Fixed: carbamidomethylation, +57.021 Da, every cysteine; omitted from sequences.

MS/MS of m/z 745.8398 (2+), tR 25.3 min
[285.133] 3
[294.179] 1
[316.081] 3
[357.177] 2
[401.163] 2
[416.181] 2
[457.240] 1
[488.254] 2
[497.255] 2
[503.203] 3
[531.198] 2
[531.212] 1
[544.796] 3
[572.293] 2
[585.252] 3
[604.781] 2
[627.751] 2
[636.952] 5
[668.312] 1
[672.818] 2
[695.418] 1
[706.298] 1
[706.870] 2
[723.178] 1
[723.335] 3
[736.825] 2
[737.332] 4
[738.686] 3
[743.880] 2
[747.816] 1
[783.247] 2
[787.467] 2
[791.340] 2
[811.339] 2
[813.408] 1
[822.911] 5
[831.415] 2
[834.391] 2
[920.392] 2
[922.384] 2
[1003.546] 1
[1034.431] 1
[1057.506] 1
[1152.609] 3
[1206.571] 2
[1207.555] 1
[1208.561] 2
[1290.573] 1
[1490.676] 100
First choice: HFMDFLENYFK [very likely]
Modifications: none; Explained intensity: 63%; Source protein: Pheromone-processing carboxypeptidase KEX1 (KEX1, P09620); Location: 172-182; Precursor neutral mass: 1489.665 Da; Residues the ladder does not order: H1-F2, M3-D4, F10-K11
Peak identities: b2+ at 285.133, y2+ at 294.179, y3+ at 457.240, a4+ at 503.203, b4+ at 531.198, y10-H2O++ at 668.312, prec-H2O++ at 736.825, prec-NH3++ at 737.332, b6+ at 791.340, y6+ at 813.408, b7+ at 920.392, b8+ at 1034.431, y8-H2O+ at 1057.506, prec+ at 1490.676

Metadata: Sample from Saccharomyces cerevisiae. Recorded for this sample: strain: BY4741; material: isolated vacuoles; genotype: vps35 deletion; time: stationary phase. Proteins were cut into peptides with trypsin. Analysis was carried out on timsTOF Pro.